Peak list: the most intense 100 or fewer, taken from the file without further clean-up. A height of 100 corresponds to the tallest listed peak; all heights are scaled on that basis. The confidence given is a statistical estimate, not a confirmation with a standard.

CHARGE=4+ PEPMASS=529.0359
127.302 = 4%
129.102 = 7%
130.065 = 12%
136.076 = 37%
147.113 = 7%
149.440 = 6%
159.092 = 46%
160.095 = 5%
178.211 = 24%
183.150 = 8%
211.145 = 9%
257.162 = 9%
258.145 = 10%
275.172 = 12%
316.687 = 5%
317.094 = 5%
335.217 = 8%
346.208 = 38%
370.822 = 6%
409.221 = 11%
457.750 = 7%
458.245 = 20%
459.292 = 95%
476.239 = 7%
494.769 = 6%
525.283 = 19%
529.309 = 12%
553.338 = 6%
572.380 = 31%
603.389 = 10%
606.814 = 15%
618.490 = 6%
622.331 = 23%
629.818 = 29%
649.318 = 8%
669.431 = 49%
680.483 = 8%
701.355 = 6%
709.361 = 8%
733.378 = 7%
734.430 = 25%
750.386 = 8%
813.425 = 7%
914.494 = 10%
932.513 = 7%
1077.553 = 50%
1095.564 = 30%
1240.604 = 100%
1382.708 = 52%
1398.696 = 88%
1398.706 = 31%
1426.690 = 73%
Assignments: 147.113: y1; 275.172: y2; 346.208: y3; 459.292: y4; 572.380: y5; 669.431: y6; 335.217: y6^2; 932.513: b8; 1095.564: b9; 629.818: b10^2; 129.102: y1-H2O; 257.162: y2-H2O; 258.145: y2-NH3; 1398.706: y11-NH3; 914.494: b8-H2O; 457.750: b8-H2O^2; 458.245: b8-NH3^2; 1077.553: b9-H2O; 1240.604: b10-H2O; 1426.690: b11-H2O; 183.150: int(PL-CO); 211.145: int(PL); 136.076: imm Y; 159.092: imm W; 160.095: imm W isotope
What it could be: {"EGLEIRPHYYWPLLAQK": 0.99}
Monoisotopic mass: 2112.1156 Da | Precursor error: -0.5 ppm | Intensity explained: 65% | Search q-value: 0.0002 | Order not shown by the fragments: E1-H8

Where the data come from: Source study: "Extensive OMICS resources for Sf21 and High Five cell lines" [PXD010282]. The study covers Spodoptera frugiperda and Trichoplusia ni. Recorded for this sample: strain: High Five; material: cells; extract: tryptic peptides, high pH reversed-phase prefractionated; method: MaxQuant Andromeda peak list, HCD FTMS. Protein digestion was performed with trypsin. Note that fragments of known charge are reported as if singly charged.